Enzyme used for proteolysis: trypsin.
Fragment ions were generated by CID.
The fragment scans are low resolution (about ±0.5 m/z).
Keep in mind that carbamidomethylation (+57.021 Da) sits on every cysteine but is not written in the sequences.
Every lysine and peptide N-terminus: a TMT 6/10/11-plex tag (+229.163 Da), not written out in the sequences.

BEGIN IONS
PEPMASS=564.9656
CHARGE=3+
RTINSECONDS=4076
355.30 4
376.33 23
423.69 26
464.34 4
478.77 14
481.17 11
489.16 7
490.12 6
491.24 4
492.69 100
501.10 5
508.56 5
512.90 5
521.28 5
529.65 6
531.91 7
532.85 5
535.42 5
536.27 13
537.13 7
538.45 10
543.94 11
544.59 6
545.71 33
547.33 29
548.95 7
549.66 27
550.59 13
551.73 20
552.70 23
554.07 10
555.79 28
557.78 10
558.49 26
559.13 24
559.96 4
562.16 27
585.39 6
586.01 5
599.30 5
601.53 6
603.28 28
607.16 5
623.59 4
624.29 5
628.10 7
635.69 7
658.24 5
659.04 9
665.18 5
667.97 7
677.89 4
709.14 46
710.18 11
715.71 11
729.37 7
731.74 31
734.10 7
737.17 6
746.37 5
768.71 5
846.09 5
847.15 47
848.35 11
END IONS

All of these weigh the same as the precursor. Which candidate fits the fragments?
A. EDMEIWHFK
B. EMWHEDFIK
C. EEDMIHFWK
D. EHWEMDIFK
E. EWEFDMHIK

C, peptide EEDMIHFWK. Matching b and y ions: 9 for A, 6 for B, 13 for C, 6 for D and 5 for E.

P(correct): 99%
Annotated peaks: 376.33: y1, 423.69: y4 2+, 492.69: b6 2+, 545.71: y6 2+, 559.13: precursor-H2O 3+, 562.16: y2, 603.28: y7 2+ or b3, 709.14: y3, 710.18: y3 iso1, 734.10: b4, 847.15: b5, 848.35: b5 iso1